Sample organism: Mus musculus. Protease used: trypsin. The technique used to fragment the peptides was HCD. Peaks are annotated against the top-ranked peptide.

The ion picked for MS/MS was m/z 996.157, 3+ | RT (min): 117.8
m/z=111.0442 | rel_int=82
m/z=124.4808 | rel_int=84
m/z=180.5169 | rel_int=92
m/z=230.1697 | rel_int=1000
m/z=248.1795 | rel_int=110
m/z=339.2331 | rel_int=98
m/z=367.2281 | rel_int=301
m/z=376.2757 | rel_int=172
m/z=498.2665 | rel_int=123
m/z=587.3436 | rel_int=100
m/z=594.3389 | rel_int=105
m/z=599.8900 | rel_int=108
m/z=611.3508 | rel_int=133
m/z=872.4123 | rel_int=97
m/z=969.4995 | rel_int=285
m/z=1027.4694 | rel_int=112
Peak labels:
376.2757: y1
367.2281: b1
498.2665: b2
611.3508: b3
1027.4694: b7
339.2331: a1
230.1697: intact tag
Proposed peptides:
- [TMT6plex]-HMLGEDDYTRPPEPVY[Phospho]STVNK[TMT6plex]: 0.35
- [TMT6plex]-HMLGEDDY[Phospho]TRPPEPVYSTVNK[TMT6plex]: 0.30
- [TMT6plex]-HMLGEDDYTRPPEPVYS[Phospho]TVNK[TMT6plex]: 0.10
- [TMT6plex]-HMLGEDDYTRPPEPVYST[Phospho]VNK[TMT6plex]: 0.05
- none of these: 0.20
Protein match: Disks large homolog 2 (Dlg2, Q91XM9); Residues: 333-353; Observed mass: 2985.449 Da